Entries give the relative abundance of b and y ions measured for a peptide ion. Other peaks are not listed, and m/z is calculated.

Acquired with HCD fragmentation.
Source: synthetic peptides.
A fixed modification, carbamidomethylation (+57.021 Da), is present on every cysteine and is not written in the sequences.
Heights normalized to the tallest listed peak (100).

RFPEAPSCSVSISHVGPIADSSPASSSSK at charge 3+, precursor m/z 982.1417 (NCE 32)
[147.11,12] = y1
[234.14,12] = y2
[321.18,9] = y3
[408.21,12] = y4
[495.24,16] = y5
[530.27,12] = b4
[566.27,6] = b10^2
[601.31,25] = b5
[609.78,9] = b11^2
[617.30,6] = y13^2
[663.33,47] = y7
[666.32,6] = b12^2
[709.84,12] = b13^2
[750.36,9] = y8
[763.88,16] = y16^2
[778.37,47] = b14^2
[785.39,6] = b7
[807.39,12] = y17^2
[827.90,47] = b15^2
[837.39,22] = y9
[856.41,44] = b16^2
[945.42,9] = b8
[952.42,16] = y10
[961.48,19] = b18^2
[997.00,6] = b19^2
[1023.46,22] = y11
[1032.46,12] = b9
[1054.52,19] = b20^2
[1124.03,6] = y23^2
[1131.53,16] = b10
[1141.55,9] = b22^2
[1172.56,6] = y24^2
[1218.56,9] = b11
[1225.59,9] = b24^2
[1233.60,38] = y13
[1272.60,12] = y26^2
[1290.62,100] = y14
[1331.64,22] = b12
[1389.69,22] = y15
[1394.66,6] = y28^2
[1418.67,44] = b13
[1654.80,3] = b15

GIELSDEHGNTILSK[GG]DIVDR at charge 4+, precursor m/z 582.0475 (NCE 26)
[171.11,42] = b2
[175.12,6] = y1
[290.15,9] = y2
[300.16,20] = b3
[389.21,11] = y3
[413.24,3] = b4
[430.24,8] = y6^2
[473.75,28] = y7^2
[502.30,11] = y4
[530.29,34] = y8^2
[570.96,6] = y14^3
[586.84,3] = y9^2
[609.31,5] = y15^3
[617.33,30] = y5
[638.32,49] = y16^3
[676.01,57] = y17^3
[719.03,100] = y18^3
[722.89,5] = y12^2
[791.42,6] = y13^2
[855.94,3] = y14^2
[859.46,11] = y6
[946.50,33] = y7
[956.97,19] = y16^2
[1059.58,26] = y8

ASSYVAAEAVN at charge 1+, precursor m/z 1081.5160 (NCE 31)
[409.17,40] = b4
[508.24,89] = b5
[579.28,69] = b6
[650.31,48] = b7
[779.36,100] = b8
[850.39,66] = b9

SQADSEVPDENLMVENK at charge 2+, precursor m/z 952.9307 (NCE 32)
[147.11,1] = y1
[216.10,42] = b2
[261.16,10] = y2
[287.14,14] = b3
[390.20,10] = y3
[402.16,12] = b4
[489.19,5] = b5
[489.27,15] = y4
[594.78,2] = y10^2
[618.24,12] = b6
[620.31,15] = y5
[717.30,12] = b7
[733.39,7] = y6
[847.43,8] = y7
[976.48,7] = y8
[1091.50,2] = y9
[1188.56,100] = y10
[1287.62,14] = y11
[1416.67,2] = y12

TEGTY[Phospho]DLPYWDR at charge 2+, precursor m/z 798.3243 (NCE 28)
[175.12,11] = y1
[231.10,12] = b2
[288.12,3] = b3
[290.15,7] = y2
[389.17,2] = b4
[476.23,9] = y3
[639.29,8] = y4
[654.77,8] = y9^2
[683.28,11] = y10^2
[736.34,100] = y5
[747.22,3] = b6
[849.43,15] = y6
[964.45,14] = y7
[1207.48,19] = y8
[1308.53,9] = y9
[1365.55,20] = y10

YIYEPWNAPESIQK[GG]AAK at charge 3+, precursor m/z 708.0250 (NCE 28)
[145.10,3] = y3^2
[147.11,8] = y1
[218.15,4] = y2
[277.15,29] = b2
[289.19,5] = y3
[440.22,7] = b3
[531.32,6] = y4
[543.30,27] = y9^2
[569.26,7] = b4
[578.82,5] = y10^2
[635.84,3] = y11^2
[659.38,7] = y5
[728.88,4] = y12^2
[772.47,3] = y6
[777.41,100] = y13^2
[841.93,6] = y14^2
[852.39,4] = b6
[859.50,10] = y7
[923.46,23] = y15^2
[988.54,5] = y8
[1037.47,4] = b8
[1085.59,54] = y9
[1156.63,13] = y10
[1270.68,9] = y11
[1553.81,2] = y13

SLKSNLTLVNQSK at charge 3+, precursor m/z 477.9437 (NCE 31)
[147.11,6] = y1
[201.12,11] = b2
[234.14,13] = y2
[265.65,2] = b5^2
[288.16,4] = y5^2
[322.19,1] = b6^2
[329.22,3] = b3
[344.70,4] = y6^2
[362.20,12] = y3
[372.72,11] = b7^2
[476.25,69] = y4
[530.29,40] = b5
[575.31,100] = y5
[616.35,5] = y11^2
[643.38,43] = b6
[688.40,90] = y6
[744.43,17] = b7
[789.45,23] = y7
[857.51,7] = b8
[1103.61,1] = y10